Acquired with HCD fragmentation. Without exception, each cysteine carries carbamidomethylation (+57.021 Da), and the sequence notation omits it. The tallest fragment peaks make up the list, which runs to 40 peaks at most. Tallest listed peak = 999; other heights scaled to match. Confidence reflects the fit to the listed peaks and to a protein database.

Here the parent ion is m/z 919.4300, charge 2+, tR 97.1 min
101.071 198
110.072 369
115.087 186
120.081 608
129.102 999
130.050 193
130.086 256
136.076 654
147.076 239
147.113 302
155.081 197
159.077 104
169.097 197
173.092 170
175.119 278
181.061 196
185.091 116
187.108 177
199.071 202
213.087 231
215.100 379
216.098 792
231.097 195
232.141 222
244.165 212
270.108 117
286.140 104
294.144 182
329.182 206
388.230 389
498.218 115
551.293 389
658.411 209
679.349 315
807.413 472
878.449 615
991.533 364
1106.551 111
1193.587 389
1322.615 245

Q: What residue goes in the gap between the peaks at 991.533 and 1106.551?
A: A residue mass of 115.027, that of aspartate (D), matches the observed gap of 115.018.

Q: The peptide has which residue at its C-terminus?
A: G, glycine.

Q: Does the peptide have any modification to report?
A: No, none.

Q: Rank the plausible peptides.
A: VDATEESDLAQQYGVRG (prob. 99%)

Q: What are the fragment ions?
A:
m/z 136.08: immonium Y
m/z 878.45: y8
m/z 807.41: y7
m/z 551.29: y5
m/z 1193.59: y11
m/z 388.23: y4
m/z 215.10: b2
m/z 991.53: y9
m/z 679.35: y6
m/z 1322.62: y12
m/z 213.09: internal TE-H2O
m/z 232.14: y2
m/z 101.07: immonium Q
m/z 155.08: internal AT-H2O
m/z 231.10: internal TE
m/z 187.11: a2
m/z 173.09: internal AT
m/z 498.22: b5-H2O
m/z 1106.55: y10
m/z 286.14: b3

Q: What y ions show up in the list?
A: y2, y4, y5, y6, y7, y8, y9, y10, y11 and y12.

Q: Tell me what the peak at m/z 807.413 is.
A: That's y7 at m/z 807.413, in other words the last 7 residues (QQYGVRG), charge 1+.